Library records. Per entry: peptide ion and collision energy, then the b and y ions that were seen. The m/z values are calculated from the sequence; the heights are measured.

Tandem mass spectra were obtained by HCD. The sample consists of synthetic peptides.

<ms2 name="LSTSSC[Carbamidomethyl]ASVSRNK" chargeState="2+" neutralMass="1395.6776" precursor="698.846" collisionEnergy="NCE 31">
<mz>147.113 201.123 261.156 302.171 389.203 417.257 461.232 504.289 504.748 548.264 598.788 603.357 642.304 707.303 761.426 794.335 921.457 1008.489 1095.521 1136.536 1196.569 1250.579 1283.601</mz>
<h>9 26 9 3 4 10 6 40 18 41 100 21 89 3 55 4 64 64 51 6 29 7 12</h>
<ann>"y1" "b2" "y2" "b3" "b4" "y3" "y8^2" "y4" "y9^2" "y10^2" "y11^2" "y5" "y12^2" "b7" "y7" "b8" "y8" "y9" "y10" "b11" "y11" "b12" "y12"</ann>
</ms2>

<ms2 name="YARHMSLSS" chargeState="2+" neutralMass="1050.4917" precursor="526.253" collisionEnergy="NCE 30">
<mz>106.050 193.082 235.108 264.638 306.166 330.158 373.674 391.209 393.198 409.203 430.216 444.721 473.732 524.238 528.268 659.308 661.297 746.340 817.398 859.424 888.436 946.456</mz>
<h>9 40 2 1 3 11 100 8 3 1 57 2 70 2 16 23 2 31 4 28 3 3</h>
<ann>"y1" "y2" "b2" "b4^2" "y3" "b5^2" "b6^2" "b3" "y4" "y7^2" "b7^2" "y8^2" "b8^2" "y5" "b4" "b5" "y6" "b6" "y7" "b7" "y8" "b8"</ann>
</ms2>

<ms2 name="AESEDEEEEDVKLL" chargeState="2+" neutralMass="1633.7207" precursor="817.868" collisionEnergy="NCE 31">
<mz>132.102 201.087 245.186 288.119 373.281 417.162 472.349 532.189 587.376 661.231 716.419 752.320 790.274 845.461 919.316 974.504 1048.359 1103.547 1163.386 1218.574 1262.454 1347.616 1434.648</mz>
<h>6 100 38 29 86 6 23 11 15 7 12 3 11 20 7 19 5 16 13 36 10 10 36</h>
<ann>"y1" "b2" "y2" "b3" "y3" "b4" "y4" "b5" "y5" "b6" "y6" "b13^2" "b7" "y7" "b8" "y8" "b9" "y9" "b10" "y10" "b11" "y11" "y12"</ann>
</ms2>

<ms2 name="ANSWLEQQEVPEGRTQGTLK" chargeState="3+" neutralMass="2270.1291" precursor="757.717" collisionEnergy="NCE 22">
<mz>186.087 273.119 430.751 459.199 543.799 572.283 593.333 657.854 701.325 721.884 785.913 829.384 850.434 906.976 957.442 1000.016 1043.532 1185.553</mz>
<h>27 19 3 11 61 11 19 14 8 22 38 3 100 100 2 34 47 6</h>
<ann>"b2" "b3" "y8^2" "b4" "y10^2" "b5" "y11^2" "y12^2" "b6" "y13^2" "y14^2" "b7" "y15^2" "y16^2" "b8" "y17^2" "y18^2" "b10"</ann>
</ms2>